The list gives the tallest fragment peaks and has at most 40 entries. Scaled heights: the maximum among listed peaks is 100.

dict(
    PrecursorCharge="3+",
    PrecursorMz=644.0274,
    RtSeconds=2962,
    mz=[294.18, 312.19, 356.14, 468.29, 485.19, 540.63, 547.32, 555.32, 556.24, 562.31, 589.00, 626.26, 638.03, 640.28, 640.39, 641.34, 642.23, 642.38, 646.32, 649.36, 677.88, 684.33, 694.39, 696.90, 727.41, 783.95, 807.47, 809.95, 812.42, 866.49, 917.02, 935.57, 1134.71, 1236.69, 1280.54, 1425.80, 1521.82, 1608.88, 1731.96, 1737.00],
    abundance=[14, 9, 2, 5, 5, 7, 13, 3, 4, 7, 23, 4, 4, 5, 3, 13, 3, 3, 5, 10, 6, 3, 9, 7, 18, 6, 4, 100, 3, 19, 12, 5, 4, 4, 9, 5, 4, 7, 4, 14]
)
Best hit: PTIPEEEAKKLFPKGVF
Confidence in the match: 99%
Modified residues: none | Molecular formula: C92H144N20O25 | Calculated monoisotopic mass: 1929.0612 Da | Precursor error: -0.4 ppm | Share of listed intensity explained: 61% | From protein: Peroxiredoxin-6 (Cadr_000024370, A0A5N4CNM0) | Neutral mass: 1929.060 Da | Order not shown by the fragments: A8-K9, P13-K14, G15-F17
Peaks accounted for: {"294.18": "b3-H2O", "312.19": "b3", "356.14": "internal-PEE", "468.29": "y8++", "547.32": "y5", "562.31": "b10++", "638.03": "precursor-H2O+++", "694.39": "y6", "696.90": "y12++", "807.47": "y7", "809.95": "y14++", "866.49": "y15++", "917.02": "y16++", "935.57": "y8", "1134.71": "y10", "1236.69": "b11", "1521.82": "y13", "1608.88": "b14", "1731.96": "y15"}

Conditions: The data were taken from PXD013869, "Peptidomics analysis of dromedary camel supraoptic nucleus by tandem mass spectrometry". Sample source (organism): Camelus dromedarius. Supraoptic nucleus extracted in aqueous 2,5-dihydroxybenzoic acid; extracts pooled by season, fractionated on C18 HPLC (HFBA) every 2 min; selected fractions analysed by nano-LC (PepMap C18, formic acid/acetonitrile) MS/MS on Bruker Impact HD with CaptiveSpray. Recorded for this sample: run type: fraction series; material: supraoptic nucleus; setting: summer; extract: aqueous 2,5-dihydroxybenzoic acid extract, C18 HPLC fraction. Note that the peptides were measured with no protease digestion. The measurements were made on impact HD.